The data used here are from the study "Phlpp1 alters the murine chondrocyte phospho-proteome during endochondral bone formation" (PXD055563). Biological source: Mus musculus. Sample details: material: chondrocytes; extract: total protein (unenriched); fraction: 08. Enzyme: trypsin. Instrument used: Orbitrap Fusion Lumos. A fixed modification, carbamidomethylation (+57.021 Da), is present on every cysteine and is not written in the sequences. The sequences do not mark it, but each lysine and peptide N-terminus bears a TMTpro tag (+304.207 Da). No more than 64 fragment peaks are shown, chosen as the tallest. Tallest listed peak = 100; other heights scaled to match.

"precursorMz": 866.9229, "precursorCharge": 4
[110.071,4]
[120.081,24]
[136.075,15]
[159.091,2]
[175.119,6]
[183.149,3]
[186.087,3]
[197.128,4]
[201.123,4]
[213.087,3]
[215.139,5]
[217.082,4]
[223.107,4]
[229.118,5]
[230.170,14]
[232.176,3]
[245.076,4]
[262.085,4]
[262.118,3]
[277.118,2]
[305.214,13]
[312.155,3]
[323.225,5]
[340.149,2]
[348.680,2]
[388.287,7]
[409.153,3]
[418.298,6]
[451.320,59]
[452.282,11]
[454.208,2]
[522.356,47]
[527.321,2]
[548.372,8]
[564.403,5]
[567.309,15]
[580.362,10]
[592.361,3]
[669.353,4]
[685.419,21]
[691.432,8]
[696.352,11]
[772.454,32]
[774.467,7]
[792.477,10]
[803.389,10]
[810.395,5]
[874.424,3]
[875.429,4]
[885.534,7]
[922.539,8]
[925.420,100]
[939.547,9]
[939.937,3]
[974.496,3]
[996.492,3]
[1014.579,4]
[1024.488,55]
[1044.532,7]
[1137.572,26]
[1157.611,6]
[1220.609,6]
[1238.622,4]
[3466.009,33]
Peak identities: b5 925.420 | y1 451.320 | b6 1024.488 | y2 522.356 | y4 772.454 | b7 1137.572 | imm F 120.081 | y3 685.419 | b2 567.309 | imm Y 136.075 | intact tag 305.214 | b3 696.352 | b1 452.282 | y5 885.534 | b8-H2O 1220.609 | internal-EV 229.118 | b4 810.395 | internal-IT 215.139 | y6 1014.579 | internal-LS 201.123 | b8 1238.622 | internal-IT-H2O 197.128 | internal-DE 245.076 | internal-TD 217.082 | internal-TC 262.085 | a6 996.492 | internal-AN 186.087 | internal-NF 262.118 | internal-TCF 409.153 | internal-FE 277.118
Proposed sequence: FDENDVITCFANFETDEVELSYAK
Match confidence: 99%
Mods: only the fixed ones
Elemental formula: C142[13C]14H232N30[15N]4O52S
Monoisotopic mass: 3463.6627 Da
Matched intensity: 70%
Protein: Heterogeneous nuclear ribonucleoprotein U (Hnrnpu, Q8VEK3)
Protein positions: 376-399
Looks chimeric with: ISSVTFLSDSVLAVAGDEEVVR (3+, m/z 866.47): y1 175.119 | b3 592.361 | b4 691.432 | b5 792.477 | y7 803.389 | y8 874.424 | b6 939.547 | y10 1044.532 | y11 1157.611